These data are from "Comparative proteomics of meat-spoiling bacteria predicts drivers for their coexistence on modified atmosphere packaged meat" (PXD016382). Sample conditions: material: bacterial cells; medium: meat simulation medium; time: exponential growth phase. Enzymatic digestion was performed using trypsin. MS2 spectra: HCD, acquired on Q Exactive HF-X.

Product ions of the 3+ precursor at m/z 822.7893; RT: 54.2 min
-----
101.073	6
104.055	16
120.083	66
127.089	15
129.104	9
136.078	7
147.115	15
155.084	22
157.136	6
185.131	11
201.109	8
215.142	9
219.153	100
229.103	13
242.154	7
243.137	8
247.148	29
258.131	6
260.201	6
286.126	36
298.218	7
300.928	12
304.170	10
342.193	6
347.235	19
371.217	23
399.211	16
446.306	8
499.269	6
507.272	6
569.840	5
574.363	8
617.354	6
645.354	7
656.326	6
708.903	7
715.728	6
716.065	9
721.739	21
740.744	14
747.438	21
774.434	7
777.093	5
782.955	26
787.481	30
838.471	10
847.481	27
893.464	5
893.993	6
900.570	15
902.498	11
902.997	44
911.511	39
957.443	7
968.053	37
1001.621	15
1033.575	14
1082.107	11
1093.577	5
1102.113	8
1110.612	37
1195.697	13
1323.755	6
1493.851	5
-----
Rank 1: FVGPMIQEAGLQGHTIGGVQVSLK - 99%
Mods: none; Formula: C110H180N30O32S; Calculated mass: 2465.3101 Da; Cleavages seen: 19 of 23; Organism: Brochothrix thermosphacta; Observed mass: 2465.346 Da; Order not fixed by the main ion series: F1-V2, G10-L11, G17-V19
Fragment matches: 101.07 Imm-Q | 104.06 Imm-M | 120.08 Imm-F | 127.09 int GP-CO | 129.10 y1-H2O | 147.12 y1 | 155.08 int GP | 201.11 int PM-CO | 215.14 y4-NH3²⁺ | 219.15 a2 | 229.10 int PM | 242.15 int IQ | 247.15 b2 | 260.20 y2 | 286.13 int GPM | 304.17 b3 | 342.19 int PMI | 347.24 y3 | 399.21 int GPMI | 446.31 y4 | 569.84 y11²⁺ | 574.36 y5 | 617.35 a6 | 645.35 b6 | 721.74 y21³⁺ | 740.74 y22³⁺ | 747.44 y15²⁺ | 782.96 y16²⁺ | 787.48 y8 | 838.47 y17-H2O²⁺ | 847.48 y17²⁺ | 900.57 y9 | 902.50 y18-H2O²⁺ | 903.00 y18-NH3²⁺ | 911.51 y18²⁺ | 968.05 y19²⁺ | 1001.62 y10 | 1033.58 y20²⁺ | 1082.11 y21²⁺ | 1110.61 y22²⁺ | 1195.70 y12 | 1323.76 y13